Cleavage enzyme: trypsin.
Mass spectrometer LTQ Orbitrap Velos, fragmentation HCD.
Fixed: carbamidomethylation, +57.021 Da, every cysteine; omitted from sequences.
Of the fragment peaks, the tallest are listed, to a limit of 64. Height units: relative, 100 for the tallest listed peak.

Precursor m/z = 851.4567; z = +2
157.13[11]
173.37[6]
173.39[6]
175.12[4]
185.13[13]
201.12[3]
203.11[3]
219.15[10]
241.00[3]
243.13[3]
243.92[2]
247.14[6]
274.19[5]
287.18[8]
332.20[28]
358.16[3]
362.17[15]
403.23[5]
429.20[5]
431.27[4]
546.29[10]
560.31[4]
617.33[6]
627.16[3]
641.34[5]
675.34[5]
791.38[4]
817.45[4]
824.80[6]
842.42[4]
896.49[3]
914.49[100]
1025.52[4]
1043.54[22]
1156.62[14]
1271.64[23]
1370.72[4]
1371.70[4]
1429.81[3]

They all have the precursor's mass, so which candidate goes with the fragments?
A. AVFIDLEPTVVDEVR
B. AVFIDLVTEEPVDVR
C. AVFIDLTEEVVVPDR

A = AVFIDLEPTVVDEVR.

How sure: very high, 99%
Peak annotations: 175.12 y1, 219.15 int. VF-CO, 243.13 int. LE, 247.14 int. VF, 274.19 y2, 358.16 int. DLE, 403.23 y3, 431.27 b4, 546.29 b5, 617.33 y5, 817.45 y7, 896.49 y8-H2O, 914.49 y8, 1025.52 y9-H2O, 1043.54 y9, 1156.62 y10, 1271.64 y11